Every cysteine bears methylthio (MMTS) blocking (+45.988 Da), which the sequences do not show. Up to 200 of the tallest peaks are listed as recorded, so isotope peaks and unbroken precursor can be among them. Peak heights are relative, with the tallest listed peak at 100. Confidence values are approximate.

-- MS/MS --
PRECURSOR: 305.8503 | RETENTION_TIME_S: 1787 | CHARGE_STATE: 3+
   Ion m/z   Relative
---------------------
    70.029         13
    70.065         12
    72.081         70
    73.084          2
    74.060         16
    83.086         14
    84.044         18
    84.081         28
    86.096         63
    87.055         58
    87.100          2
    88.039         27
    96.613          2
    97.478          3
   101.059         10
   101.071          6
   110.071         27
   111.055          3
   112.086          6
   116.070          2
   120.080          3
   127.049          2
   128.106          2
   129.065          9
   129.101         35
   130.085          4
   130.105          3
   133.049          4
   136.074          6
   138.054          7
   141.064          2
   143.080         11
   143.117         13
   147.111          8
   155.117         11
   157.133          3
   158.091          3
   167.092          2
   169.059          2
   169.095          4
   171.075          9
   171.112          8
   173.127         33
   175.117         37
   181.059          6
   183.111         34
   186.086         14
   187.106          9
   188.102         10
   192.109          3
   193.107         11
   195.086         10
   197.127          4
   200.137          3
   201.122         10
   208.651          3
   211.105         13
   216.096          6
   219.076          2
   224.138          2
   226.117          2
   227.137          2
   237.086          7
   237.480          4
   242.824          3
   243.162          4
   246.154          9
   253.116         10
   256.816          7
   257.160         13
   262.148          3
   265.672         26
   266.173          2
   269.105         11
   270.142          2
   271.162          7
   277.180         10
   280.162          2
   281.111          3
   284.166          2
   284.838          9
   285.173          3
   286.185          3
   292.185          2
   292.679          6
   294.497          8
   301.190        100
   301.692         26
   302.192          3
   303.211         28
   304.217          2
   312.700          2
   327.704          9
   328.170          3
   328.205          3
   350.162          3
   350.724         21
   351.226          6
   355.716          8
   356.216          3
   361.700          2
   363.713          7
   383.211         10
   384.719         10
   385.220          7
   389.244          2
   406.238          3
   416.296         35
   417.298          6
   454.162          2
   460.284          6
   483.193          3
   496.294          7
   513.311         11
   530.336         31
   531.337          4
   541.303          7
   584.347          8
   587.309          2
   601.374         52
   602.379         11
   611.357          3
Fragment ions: 175.117 -> y1 +R, 303.211 -> y2 +K, 416.296 -> y3 +L, 208.651 -> y3^2, 530.336 -> y4 +N, 265.672 -> y4^2, 601.374 -> y5 +A, 301.190 -> y5^2, 350.724 -> y6^2 +V, 216.096 -> b2 +NT, 158.091 -> y1-17, 286.185 -> y2-17, 200.137 -> y3-17^2, 513.311 -> y4-17, 257.160 -> y4-17^2, 584.347 -> y5-17, 292.679 -> y5-17^2, 87.055 -> a1, 188.102 -> a2, 143.117 -> int. VA-28, 171.112 -> int. VA, 173.127 -> int. TV-28, 183.111 -> int. TV-18, 186.086 -> int. AN, 201.122 -> int. TV, 72.081 -> immonium V, 74.060 -> immonium T, 84.081 -> immonium K-17, 86.096 -> immonium L/I, 112.086 -> immonium R-17, 73.084 -> immonium V M+1, 87.100 -> immonium L/I M+1, 266.173 -> y4^2 M+1, 301.692 -> y5^2 M+1, 302.192 -> y5^2 M+2, 304.217 -> y2 M+1, 351.226 -> y6^2 M+1, 417.298 -> y3 M+1, 531.337 -> y4 M+1, 602.379 -> y5 M+1
Peptide matches:
1) NTVANLKR [almost certain]
Modified residues: none
Monoisotopic mass: 914.5298 Da
Error: -0.8 ppm
Matched intensity: 60%
Cleavages seen: 6 of 7
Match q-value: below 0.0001
Protein's organism: Saccharomyces cerevisiae
Neutral mass: 914.529 Da

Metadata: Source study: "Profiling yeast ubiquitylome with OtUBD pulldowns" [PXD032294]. organism=Saccharomyces cerevisiae. Experimental condition: material: whole cell lysate, affinity pulldown eluate; medium: YPD; time: mid-exponential phase. Enzymatic digestion was performed using trypsin. The spectra were recorded on Q Exactive.